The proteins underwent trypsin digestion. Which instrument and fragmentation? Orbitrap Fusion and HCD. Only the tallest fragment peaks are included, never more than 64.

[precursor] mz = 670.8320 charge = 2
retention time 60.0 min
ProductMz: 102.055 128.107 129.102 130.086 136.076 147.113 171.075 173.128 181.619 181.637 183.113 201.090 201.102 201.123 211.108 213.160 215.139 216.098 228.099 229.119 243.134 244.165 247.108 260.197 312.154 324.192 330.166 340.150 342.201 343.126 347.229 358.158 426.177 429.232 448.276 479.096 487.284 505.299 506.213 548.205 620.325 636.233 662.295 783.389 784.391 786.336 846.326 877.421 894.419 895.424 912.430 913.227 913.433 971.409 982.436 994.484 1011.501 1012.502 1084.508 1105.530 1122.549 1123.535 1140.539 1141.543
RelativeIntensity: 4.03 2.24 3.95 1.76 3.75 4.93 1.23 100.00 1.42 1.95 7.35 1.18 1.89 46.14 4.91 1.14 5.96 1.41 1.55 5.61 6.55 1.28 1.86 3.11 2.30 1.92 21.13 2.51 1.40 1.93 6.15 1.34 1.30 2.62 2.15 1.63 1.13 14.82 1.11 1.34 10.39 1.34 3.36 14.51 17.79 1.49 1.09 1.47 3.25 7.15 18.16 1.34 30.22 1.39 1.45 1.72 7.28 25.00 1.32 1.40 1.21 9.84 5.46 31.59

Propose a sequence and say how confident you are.
SIEVEYDGTSLK
Match confidence: very strong

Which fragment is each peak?
102.055 immonium E, 129.102 y(1)-H2O, 130.086 y(1)-NH3, 136.076 immonium Y, 147.113 y(1), 173.128 a(2), 183.113 b(2)-H2O, 201.123 b(2), 211.108 int(EV-H2O), 215.139 int(IE-CO), 229.119 int(EV), 243.134 int(IE), 260.197 y(2), 312.154 b(3)-H2O, 324.192 int(IEV-H2O), 330.166 b(3), 340.150 int(EVE-H2O), 342.201 int(IEV), 347.229 y(3), 358.158 int(EVE), 429.232 b(4), 448.276 y(4), 487.284 y(5)-H2O, 505.299 y(5), 620.325 y(6), 783.389 y(7), 894.419 y(8)-H2O, 912.430 y(8), 1011.501 y(9), 1140.539 y(10)